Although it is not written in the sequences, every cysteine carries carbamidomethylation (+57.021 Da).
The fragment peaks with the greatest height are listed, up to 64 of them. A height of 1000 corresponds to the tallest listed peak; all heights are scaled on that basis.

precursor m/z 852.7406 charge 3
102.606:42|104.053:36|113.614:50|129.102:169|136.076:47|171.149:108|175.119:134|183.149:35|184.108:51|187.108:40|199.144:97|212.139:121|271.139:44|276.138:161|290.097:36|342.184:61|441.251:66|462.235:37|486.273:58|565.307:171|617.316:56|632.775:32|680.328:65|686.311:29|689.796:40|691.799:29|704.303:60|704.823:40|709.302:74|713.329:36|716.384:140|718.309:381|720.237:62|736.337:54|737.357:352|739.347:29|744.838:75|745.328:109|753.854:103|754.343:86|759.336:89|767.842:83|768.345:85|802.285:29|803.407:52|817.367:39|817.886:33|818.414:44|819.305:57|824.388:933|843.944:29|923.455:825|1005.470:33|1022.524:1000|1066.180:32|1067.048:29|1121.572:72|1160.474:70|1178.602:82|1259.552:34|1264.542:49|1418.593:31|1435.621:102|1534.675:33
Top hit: M[Oxidation]KPIMVSSDSGDNGVVVSGDNYLR
Match confidence: very strong
Mods: oxidation on M1; Chemical formula: C106H174N30O39S2; Error: +0.1 ppm; Intensity explained: 80%; Bond coverage: 16 of 23
Peaks accounted for:
* 104.05 = immonium M
* 136.08 = immonium Y
* 171.15 = internal VV-CO
* 175.12 = y1
* 187.11 = internal VS
* 199.14 = internal VV
* 212.14 = b2-CH4SO
* 271.14 = internal NGV
* 276.14 = b2
* 290.10 = internal SSD
* 342.18 = internal PIM
* 441.25 = internal PIMV
* 462.24 = y8++
* 486.27 = b4
* 565.31 = y4
* 617.32 = b5
* 632.78 = b12++
* 680.33 = y5
* 689.80 = b13++
* 709.30 = b14-H2O++
* 716.38 = b6
* 718.31 = b14++
* 737.36 = y6
* 759.34 = b15-NH3++
* 767.84 = b15++
* 768.35 = b15++ isotope
* 803.41 = b7
* 817.37 = b16++
* 824.39 = y7
* 923.46 = y8
* 1005.47 = b9
* 1022.52 = y9
* 1178.60 = y11
* 1264.54 = b12
* 1418.59 = b14-NH3
* 1435.62 = b14
* 1534.68 = b15

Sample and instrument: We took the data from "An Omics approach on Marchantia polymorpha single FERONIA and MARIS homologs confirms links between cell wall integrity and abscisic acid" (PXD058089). This sample is of Marchantia polymorpha origin. Sample conditions: run type: fraction series; material: thallus with rhizoids; pooled conditions: Tak-1, Tak-2, Mpfer-1, Mpmri-1; extract: strong cation exchange fractionation; fraction: SCX fraction 7. The peptides come from proteins digested with trypsin. Recorded with HCD fragmentation (instrument: Q Exactive Plus).